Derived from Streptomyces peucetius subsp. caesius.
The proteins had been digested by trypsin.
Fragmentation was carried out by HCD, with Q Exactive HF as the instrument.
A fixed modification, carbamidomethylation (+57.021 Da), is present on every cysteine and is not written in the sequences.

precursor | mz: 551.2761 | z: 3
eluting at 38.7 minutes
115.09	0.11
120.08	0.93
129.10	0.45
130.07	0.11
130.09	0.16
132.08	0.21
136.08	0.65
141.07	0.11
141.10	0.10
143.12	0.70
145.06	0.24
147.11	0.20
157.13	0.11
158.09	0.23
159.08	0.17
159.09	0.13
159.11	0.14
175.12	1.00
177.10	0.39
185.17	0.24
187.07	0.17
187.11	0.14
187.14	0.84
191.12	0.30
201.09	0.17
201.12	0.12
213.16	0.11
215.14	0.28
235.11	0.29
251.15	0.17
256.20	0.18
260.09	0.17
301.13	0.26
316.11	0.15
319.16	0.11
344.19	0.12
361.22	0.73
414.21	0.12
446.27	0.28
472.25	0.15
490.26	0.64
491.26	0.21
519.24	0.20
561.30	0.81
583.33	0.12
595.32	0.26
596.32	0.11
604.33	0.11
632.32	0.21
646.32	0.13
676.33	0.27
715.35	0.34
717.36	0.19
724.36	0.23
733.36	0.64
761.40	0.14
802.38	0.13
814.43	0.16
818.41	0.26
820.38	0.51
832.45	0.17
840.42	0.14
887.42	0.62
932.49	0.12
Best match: AFYHLTVSGDAESVR
ID confidence: 99%
Modified residues: none
Elemental formula: C73H110N20O24
Calculated mass: 1650.8002 Da
Error: +3.8 ppm
Backbone bonds with an ion: 9 of 14
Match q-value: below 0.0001
Measured neutral mass: 1650.806 Da
Annotation: 120.08 imm F | 136.08 imm Y | 145.06 internal SG | 158.09 y1-NH3 | 159.08 internal DA-CO | 159.11 internal VS-CO | 175.12 y1 | 187.07 internal DA | 187.11 internal VS | 187.14 internal LT-CO | 191.12 a2 | 201.09 internal AE | 201.12 internal TV | 215.14 internal LT | 251.15 internal HL | 260.09 internal SGD | 301.13 internal YH | 316.11 internal DAE | 344.19 y3-NH3 | 361.22 y3 | 414.21 internal YHL | 472.25 y4-H2O | 490.26 y4 | 519.24 b4 | 561.30 y5 | 604.33 a5 | 632.32 b5 | 676.33 y6 | 715.35 b6-H2O | 717.36 y13(2+) | 802.38 y8-H2O | 814.43 b7-H2O | 820.38 y8